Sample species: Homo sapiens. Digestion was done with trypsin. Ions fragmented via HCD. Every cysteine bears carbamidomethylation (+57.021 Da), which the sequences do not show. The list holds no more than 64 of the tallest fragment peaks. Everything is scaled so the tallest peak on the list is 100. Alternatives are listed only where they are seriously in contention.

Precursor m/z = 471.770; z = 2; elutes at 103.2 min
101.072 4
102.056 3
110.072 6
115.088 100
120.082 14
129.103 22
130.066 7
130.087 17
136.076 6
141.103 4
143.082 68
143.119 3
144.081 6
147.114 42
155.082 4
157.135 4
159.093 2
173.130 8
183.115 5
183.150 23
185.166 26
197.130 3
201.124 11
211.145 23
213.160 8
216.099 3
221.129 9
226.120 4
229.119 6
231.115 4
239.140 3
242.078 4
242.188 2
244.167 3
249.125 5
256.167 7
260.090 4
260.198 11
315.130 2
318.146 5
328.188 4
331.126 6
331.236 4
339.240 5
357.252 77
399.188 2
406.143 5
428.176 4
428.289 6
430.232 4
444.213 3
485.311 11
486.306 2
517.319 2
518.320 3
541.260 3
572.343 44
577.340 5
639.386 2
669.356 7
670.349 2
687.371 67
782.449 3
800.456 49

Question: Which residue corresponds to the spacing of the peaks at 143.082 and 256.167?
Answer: Gap: 113.085 | Match: leucine or isoleucine (L/I) | Residue mass: 113.084

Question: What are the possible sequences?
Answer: [Carbamyl]-VLDSGAPIK
Chance of being right: 99%
Also possible: none

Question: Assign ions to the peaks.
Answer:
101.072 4 n/a
102.056 3 n/a
110.072 6 n/a
115.088 100 a1
120.082 14 n/a
129.103 22 y1-18
130.066 7 n/a
130.087 17 y1-17
136.076 6 n/a
141.103 4 n/a
143.082 68 b1
143.119 3 n/a
144.081 6 n/a
147.114 42 y1
155.082 4 n/a
157.135 4 n/a
159.093 2 n/a
173.130 8 n/a
183.115 5 n/a
183.150 23 int PI-28
185.166 26 n/a
197.130 3 n/a
201.124 11 int LD-28
211.145 23 int PI
213.160 8 n/a
216.099 3 int SGA
221.129 9 n/a
226.120 4 int GAP
229.119 6 int LD
231.115 4 n/a
239.140 3 n/a
242.078 4 int DSG-18
242.188 2 y2-18
244.167 3 n/a
249.125 5 n/a
256.167 7 b2
260.090 4 int DSG
260.198 11 y2
315.130 2 n/a
318.146 5 n/a
328.188 4 n/a
331.126 6 int DSGA
331.236 4 n/a
339.240 5 y3-18
357.252 77 y3
399.188 2 n/a
406.143 5 n/a
428.176 4 n/a
428.289 6 y4
430.232 4 n/a
444.213 3 n/a
485.311 11 y5
486.306 2 n/a
517.319 2 n/a
518.320 3 n/a
541.260 3 n/a
572.343 44 y6
577.340 5 n/a
639.386 2 n/a
669.356 7 y7-18
670.349 2 y7-17
687.371 67 y7
782.449 3 y8-18
800.456 49 y8

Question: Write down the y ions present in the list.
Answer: y1, y2, y3, y4, y5, y6, y7 and y8.

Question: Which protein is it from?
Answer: ATP synthase F(1) complex subunit beta, mitochondrial (ATP5F1B, P06576), residues 125 to 133.

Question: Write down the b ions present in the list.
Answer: b1 and b2.